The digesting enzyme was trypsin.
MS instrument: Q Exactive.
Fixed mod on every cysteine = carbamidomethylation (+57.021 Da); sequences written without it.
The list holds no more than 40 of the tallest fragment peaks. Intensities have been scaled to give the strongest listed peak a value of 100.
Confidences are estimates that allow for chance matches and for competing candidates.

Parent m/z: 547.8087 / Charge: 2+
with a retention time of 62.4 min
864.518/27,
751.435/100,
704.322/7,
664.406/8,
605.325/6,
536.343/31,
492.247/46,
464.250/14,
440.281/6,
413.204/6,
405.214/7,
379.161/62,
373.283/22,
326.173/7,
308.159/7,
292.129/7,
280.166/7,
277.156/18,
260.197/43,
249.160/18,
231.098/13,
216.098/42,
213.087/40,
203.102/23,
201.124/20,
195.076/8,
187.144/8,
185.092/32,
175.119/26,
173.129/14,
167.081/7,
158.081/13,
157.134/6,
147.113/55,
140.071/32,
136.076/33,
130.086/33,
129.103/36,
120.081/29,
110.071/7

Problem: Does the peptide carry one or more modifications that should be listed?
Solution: No modification to report.

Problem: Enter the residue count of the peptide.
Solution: Number of residues: 9.

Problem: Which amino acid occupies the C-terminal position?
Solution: Lysine (K)

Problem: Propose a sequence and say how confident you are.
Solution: ETISQYIIK
Match probability: 0.99

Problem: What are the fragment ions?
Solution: 751.435 y6+, 379.161 internal SQY, 147.113 y1+, 492.247 internal ISQY, 260.197 y2+, 216.098 internal SQ, 213.087 b2-H2O+, 129.103 y1-H2O+, 136.076 Y immonium, 130.086 y1-NH3+, 536.343 y4+, 864.518 y7+, 203.102 a2+, 373.283 y3+, 201.124 internal IS, 277.156 internal YI, 249.160 internal YI-CO, 173.129 internal IS-CO, 231.098 b2+, 664.406 y5+, 292.129 internal QY, 326.173 b3-H2O+, 704.322 b6-H2O+, 405.214 internal QYI, 413.204 b4-H2O+

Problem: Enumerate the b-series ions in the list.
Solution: b2.

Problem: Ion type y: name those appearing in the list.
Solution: y1, y2, y3, y4, y5, y6 and y7.